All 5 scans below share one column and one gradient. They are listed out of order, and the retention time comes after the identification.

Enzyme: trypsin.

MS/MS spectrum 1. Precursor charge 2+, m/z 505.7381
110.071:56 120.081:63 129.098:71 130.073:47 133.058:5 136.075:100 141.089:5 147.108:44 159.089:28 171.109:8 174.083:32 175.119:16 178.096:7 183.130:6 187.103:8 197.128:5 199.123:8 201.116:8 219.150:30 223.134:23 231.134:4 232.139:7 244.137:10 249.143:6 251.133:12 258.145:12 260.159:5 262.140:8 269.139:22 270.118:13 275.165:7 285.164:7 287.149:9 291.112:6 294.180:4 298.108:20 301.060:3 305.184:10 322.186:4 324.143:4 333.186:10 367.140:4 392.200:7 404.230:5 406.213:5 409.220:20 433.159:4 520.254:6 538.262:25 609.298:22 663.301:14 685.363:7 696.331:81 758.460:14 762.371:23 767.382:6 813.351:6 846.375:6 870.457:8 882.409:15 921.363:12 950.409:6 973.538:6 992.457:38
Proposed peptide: QWSAESFR
Estimated probability: 0.99
Peak labels: 175.119 = y1; 322.186 = y2; 409.220 = y3; 538.262 = y4; 609.298 = y5; 696.331 = y6; 882.409 = y7; 520.254 = y4-H2O; 287.149 = a2; 120.081 = imm. F; 159.089 = imm. W
tR = 18.5 min

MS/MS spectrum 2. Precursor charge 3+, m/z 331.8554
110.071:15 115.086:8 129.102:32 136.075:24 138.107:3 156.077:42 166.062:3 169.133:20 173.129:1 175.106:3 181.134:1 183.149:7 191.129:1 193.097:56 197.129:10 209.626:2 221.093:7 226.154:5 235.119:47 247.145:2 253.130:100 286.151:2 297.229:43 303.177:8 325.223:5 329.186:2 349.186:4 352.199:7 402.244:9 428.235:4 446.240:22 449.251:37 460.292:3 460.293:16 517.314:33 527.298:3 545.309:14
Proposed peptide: GYKPVPVPH
Estimated probability: 0.99
Peak labels: 156.077 = y1; 253.130 = y2; 352.199 = y3; 449.251 = y4; 221.093 = b2; 349.186 = b3; 446.240 = b4; 545.309 = b5; 235.119 = y2-H2O; 428.235 = b4-H2O; 527.298 = b5-H2O; 193.097 = a2; 517.314 = a5; 169.133 = internal PV-CO; 197.129 = internal PV; 226.154 = internal KP; 325.223 = internal KPV; 110.071 = imm. H; 136.075 = imm. Y
tR = 6.9 min

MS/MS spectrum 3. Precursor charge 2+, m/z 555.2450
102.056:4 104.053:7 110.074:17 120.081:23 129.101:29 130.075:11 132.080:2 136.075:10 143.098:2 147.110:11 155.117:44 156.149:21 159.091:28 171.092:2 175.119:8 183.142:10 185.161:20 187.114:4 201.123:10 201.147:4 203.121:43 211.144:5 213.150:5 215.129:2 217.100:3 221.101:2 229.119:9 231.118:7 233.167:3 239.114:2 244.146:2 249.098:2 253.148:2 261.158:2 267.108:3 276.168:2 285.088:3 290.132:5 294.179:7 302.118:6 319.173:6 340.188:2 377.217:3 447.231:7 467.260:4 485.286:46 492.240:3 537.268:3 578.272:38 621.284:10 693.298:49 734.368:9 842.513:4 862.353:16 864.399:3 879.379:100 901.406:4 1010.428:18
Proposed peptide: VMWDMQSGR
Estimated probability: 0.99
Peak labels: 175.119 = y1; 319.173 = y3; 447.231 = y4; 578.272 = y5; 693.298 = y6; 879.379 = y7; 1010.428 = y8; 231.118 = b2; 862.353 = y7-NH3; 203.121 = a2; 104.053 = imm. M; 159.091 = imm. W
tR = 23.1 min

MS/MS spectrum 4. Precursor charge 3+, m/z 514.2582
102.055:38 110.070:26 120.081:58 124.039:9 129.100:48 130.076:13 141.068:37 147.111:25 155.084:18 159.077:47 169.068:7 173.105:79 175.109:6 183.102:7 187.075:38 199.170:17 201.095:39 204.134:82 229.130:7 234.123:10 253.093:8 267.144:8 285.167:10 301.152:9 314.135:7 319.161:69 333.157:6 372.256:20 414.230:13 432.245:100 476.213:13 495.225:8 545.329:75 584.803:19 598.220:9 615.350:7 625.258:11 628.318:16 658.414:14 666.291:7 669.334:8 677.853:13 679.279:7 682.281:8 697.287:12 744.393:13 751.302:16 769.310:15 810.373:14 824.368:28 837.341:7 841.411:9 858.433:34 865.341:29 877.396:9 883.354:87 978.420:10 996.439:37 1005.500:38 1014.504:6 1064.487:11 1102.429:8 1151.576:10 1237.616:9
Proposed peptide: GEVSHDGSNLIIN[Deamidated]GK
Estimated probability: 0.99
Peak labels: 147.111 = y1; 204.134 = y2; 319.161 = y3; 432.245 = y4; 545.329 = y5; 658.414 = y6; 584.803 = y11(2+); 628.318 = y12(2+); 677.853 = y13(2+); 625.258 = b6; 682.281 = b7; 769.310 = b8; 883.354 = b9; 996.439 = b10; 301.152 = y3-H2O; 1014.504 = y10-NH3; 1151.576 = y11-NH3; 1237.616 = y12-H2O; 751.302 = b8-H2O; 865.341 = b9-H2O; 978.420 = b10-H2O; 159.077 = a2; 253.093 = internal HD; 102.055 = imm. E; 110.070 = imm. H
tR = 11.8 min

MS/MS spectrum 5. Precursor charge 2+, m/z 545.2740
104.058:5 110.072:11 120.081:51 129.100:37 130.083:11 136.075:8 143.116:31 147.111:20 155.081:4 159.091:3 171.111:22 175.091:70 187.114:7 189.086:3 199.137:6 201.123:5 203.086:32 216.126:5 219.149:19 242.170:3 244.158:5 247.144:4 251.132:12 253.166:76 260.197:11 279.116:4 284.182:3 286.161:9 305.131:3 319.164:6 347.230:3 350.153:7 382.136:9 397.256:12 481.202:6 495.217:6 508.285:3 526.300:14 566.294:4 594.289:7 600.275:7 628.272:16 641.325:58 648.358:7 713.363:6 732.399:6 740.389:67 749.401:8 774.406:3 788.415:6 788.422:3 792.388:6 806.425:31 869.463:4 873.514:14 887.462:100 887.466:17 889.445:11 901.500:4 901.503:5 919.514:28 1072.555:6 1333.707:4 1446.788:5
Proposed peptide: AMFVDEHLK
Estimated probability: 0.99
Peak labels: 147.111 = y1; 260.197 = y2; 397.256 = y3; 526.300 = y4; 641.325 = y5; 740.389 = y6; 887.462 = y7; 203.086 = b2; 350.153 = b3; 508.285 = y4-H2O; 175.091 = a2; 219.149 = internal FV-CO; 247.144 = internal FV; 279.116 = internal MF; 382.136 = internal DEH; 481.202 = internal VDEH; 495.217 = internal DEHL; 110.072 = imm. H; 120.081 = imm. F
tR = 15.5 min